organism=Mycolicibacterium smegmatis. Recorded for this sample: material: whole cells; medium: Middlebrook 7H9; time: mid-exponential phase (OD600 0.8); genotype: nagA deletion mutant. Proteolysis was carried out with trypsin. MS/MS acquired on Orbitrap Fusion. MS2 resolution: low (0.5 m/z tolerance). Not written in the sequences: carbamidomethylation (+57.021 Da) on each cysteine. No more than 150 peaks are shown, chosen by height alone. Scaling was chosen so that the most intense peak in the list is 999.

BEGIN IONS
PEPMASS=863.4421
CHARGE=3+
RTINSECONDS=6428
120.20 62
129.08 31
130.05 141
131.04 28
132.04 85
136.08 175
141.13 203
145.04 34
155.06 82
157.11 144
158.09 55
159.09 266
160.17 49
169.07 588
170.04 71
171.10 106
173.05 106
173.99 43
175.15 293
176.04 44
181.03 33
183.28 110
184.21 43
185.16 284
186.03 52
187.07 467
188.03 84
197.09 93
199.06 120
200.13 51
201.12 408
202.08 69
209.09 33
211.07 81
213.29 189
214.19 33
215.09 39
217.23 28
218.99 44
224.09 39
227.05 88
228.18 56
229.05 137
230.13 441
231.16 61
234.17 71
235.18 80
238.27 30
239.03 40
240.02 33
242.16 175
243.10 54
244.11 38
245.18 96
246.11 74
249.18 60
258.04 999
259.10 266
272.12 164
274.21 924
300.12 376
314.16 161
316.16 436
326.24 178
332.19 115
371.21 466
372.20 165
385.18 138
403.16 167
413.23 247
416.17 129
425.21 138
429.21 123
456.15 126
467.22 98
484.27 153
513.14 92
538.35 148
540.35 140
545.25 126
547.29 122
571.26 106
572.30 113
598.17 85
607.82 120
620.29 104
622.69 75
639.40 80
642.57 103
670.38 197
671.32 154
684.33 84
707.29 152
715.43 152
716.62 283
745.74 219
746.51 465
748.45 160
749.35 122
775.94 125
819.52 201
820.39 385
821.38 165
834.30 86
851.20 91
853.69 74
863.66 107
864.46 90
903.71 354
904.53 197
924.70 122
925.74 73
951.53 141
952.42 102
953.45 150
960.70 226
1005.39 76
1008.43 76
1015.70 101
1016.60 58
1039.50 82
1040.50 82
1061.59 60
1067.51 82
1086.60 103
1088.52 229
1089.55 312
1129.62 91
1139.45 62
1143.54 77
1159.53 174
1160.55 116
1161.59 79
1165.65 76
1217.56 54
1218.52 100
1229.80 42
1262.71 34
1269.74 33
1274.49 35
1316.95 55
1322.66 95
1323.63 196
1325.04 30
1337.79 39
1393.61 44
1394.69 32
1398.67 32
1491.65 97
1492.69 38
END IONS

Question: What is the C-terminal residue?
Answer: Arginine, written R.

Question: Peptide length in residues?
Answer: The peptide has 23 residues.

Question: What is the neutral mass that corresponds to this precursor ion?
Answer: Mass (neutral) 2587.304 Da, computed as (m/z − 1.00728) × 3.

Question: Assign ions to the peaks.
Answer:
175.15,y1
274.21,y2
707.29,y6
820.39,y7
1088.52,y9
1159.53,y10
1322.66,y11
1393.61,y12
903.71,y16++
258.04,b2
371.21,b3
571.26,b5
670.38,b6
715.43,b13++
157.11,y1-H2O
230.13,a2
819.52,y14++ or b15++
951.53,b9 or y8
120.20,immonium F
136.08,immonium Y
159.09,immonium W
821.38,y7 isotope
1160.55,y10 isotope
1394.69,y12 isotope

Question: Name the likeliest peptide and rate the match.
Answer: AWLAEVLPAFPAYAHMLGNFDVR
Conf.: confident

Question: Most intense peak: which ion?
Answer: m/z 258.04 corresponds to b2, i.e. the first 2 residues (AW), charge 1+.